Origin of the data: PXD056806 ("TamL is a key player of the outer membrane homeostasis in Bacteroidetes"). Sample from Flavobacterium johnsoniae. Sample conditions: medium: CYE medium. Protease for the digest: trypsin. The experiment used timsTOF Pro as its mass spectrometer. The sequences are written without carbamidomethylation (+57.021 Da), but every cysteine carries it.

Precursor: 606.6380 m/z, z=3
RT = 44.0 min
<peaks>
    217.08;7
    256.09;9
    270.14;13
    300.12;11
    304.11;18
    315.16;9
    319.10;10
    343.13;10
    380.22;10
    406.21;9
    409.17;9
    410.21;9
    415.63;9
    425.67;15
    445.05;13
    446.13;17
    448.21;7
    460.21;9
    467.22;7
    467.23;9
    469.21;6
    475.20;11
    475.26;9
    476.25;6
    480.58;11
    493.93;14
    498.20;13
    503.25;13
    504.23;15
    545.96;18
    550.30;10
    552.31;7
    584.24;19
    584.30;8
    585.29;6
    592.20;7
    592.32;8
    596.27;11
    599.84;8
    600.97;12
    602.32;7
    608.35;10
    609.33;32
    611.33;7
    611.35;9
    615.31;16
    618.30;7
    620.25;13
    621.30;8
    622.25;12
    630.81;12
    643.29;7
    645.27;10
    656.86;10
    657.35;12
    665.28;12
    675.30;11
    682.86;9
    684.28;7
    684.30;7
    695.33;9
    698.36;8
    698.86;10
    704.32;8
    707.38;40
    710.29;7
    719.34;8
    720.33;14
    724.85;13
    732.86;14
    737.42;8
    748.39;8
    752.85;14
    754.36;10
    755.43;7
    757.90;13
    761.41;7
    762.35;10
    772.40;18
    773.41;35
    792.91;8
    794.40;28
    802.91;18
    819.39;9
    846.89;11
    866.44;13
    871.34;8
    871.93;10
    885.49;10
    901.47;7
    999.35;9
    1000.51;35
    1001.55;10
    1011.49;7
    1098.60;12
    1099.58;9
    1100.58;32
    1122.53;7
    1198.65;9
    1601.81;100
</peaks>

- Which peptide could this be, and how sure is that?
  SESTTNVVN(+0.98)IYGNYKK
Confidence: high

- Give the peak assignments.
  y14 at 1601.81; y12++ at 707.38; y8 at 1000.51; y5 at 609.33; y6 at 772.40; b3 at 304.11; b6 at 620.25; int YGNY at 498.20; y13++ at 757.90; prec-NH3+++ at 600.97; y9++ at 550.30; y11++ at 656.86; y12-NH3++ at 698.86; y7 at 885.49; y10 at 1198.65; y9 at 1099.58; y10++ at 599.84; y14-NH3++ at 792.91; y5-NH3 at 592.32; y12-H2O++ at 698.36; y4 at 552.31

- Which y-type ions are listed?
  y4, y5, y6, y7, y8, y9, y10, y11, y12, y13 and y14.

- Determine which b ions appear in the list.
  b3 and b6.

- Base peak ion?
  The signal at m/z 1601.81 is annotated y14: the last 14 residues (STTNVVNIYGNYKK), charge 1+.